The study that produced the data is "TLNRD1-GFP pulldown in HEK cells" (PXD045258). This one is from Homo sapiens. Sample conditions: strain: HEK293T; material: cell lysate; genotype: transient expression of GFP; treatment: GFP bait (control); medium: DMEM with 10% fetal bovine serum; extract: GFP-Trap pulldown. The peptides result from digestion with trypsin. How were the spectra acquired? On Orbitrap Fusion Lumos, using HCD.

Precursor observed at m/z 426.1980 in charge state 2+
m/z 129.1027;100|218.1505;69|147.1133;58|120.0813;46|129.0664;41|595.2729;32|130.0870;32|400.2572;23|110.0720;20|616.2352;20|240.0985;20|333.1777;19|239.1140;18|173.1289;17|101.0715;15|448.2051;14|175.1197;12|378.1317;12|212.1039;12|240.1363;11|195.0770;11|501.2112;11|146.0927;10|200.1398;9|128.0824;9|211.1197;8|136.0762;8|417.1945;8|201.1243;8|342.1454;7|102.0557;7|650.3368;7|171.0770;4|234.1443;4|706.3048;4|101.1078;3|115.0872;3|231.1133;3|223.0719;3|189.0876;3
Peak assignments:
- 147.1133: y1 +K
- 218.1505: y2 +A
- 333.1777: y3 +D
- 448.2051: y4 +D
- 595.2729: y5 +F
- 129.1027: y1-H2O
- 130.0870: y1-NH3
- 200.1398: y2-H2O
- 201.1243: y2-NH3
- 706.3048: y6-NH3
- 239.1140: b2-H2O
- 240.0985: b2-NH3
- 501.2112: b4-H2O
- 616.2352: b5-H2O
- 101.0715: a1
- 417.1945: p-H2O²⁺
- 378.1317: internal FDD
- 101.1078: imm. K
- 120.0813: imm. F
What it could be:
- QQFDDAK | confident
Mods: none | Formula: C36H54N10O14 | Precursor mass error: -0.8 ppm | Share of listed intensity explained: 69% | Bonds covered: 5 of 6 | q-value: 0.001 | Protein's organism: Homo sapiens